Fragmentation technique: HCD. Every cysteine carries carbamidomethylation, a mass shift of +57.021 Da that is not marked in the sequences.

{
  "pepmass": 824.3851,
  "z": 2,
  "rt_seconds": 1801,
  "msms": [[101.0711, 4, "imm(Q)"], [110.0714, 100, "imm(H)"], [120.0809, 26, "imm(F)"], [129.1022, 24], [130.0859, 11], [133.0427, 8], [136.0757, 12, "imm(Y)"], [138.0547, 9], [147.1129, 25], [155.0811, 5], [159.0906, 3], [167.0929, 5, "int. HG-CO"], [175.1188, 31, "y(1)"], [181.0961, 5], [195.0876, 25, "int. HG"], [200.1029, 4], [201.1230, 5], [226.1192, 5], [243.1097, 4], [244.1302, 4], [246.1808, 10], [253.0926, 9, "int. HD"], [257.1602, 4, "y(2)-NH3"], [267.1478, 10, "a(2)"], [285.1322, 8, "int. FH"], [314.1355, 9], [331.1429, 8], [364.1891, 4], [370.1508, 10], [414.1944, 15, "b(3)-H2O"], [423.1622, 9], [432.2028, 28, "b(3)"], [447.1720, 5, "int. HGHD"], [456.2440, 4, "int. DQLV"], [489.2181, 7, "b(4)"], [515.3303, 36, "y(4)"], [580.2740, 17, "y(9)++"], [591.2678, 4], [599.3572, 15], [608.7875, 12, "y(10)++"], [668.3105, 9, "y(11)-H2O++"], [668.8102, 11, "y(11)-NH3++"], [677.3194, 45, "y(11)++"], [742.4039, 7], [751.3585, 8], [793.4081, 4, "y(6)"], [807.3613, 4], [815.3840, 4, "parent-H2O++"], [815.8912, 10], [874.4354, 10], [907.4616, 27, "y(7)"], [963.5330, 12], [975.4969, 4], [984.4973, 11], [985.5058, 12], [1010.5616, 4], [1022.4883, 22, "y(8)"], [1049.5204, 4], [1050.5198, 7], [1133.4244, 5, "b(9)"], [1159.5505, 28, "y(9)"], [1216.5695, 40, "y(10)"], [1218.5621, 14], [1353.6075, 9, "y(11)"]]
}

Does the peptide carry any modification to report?
Nope.

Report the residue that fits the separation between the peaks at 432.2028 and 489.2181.
Difference 57.0153, in line with glycine (G) (residue mass 57.0215).

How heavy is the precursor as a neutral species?
With 1.00728 as the proton mass, (m/z − 1.00728) × 2 = 1646.756 Da.

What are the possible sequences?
{"FFHGHDNYDQLVR": "high, 99%"}

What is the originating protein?
Casein kinase II subunit alpha (CSNK2A1, P68400), residues 232 to 244.

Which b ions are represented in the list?
b3, b4 and b9.